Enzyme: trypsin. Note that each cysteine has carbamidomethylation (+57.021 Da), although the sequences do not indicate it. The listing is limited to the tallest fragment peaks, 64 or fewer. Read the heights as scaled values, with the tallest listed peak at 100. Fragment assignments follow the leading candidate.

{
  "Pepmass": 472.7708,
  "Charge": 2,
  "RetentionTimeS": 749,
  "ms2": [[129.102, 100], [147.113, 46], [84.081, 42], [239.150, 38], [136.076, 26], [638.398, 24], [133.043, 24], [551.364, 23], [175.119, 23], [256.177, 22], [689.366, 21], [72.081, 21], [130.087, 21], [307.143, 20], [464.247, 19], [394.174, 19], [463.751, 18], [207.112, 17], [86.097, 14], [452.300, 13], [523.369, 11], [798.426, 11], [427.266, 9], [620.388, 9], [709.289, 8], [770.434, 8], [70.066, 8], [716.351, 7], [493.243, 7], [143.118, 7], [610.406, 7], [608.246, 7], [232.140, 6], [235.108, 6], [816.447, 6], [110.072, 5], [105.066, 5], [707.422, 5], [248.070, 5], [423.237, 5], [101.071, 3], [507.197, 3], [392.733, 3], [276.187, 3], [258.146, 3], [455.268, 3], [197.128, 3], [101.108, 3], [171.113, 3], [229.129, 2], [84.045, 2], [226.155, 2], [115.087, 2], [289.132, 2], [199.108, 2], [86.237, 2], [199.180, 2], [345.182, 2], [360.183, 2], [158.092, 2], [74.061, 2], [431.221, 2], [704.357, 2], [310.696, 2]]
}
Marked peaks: imm P 70.066 | imm V 72.081 | imm K-NH3 84.081 | imm K 101.108 | y1-H2O 129.102 | y1-NH3 130.087 | imm C(cam) 133.043 | y1 147.113 | internal-PV 197.128 | b2-NH3 239.150 | internal-SC 248.070 | b2 256.177 | b5²⁺ 276.187 | y2-H2O 289.132 | y2 307.143 | b6-H2O²⁺ 310.696 | y6²⁺ 345.182 | y3 394.174 | y7²⁺ 423.237 | b4 452.300 | y4 493.243 | a5 523.369 | b5 551.364 | a6 610.406 | b6-H2O 620.388 | b6 638.398 | y6 689.366 | a7 770.434 | b7 798.426
Proposed sequence: VRPVVSCK
How sure: 99%
Other possibilities: none
Formula: C40H73N13O11S
Mass error: -0.3 ppm
Intensity explained: 69%
Bonds covered: 6 of 7
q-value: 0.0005
Measured neutral mass: 943.527 Da
Order taken from the database: P3-V4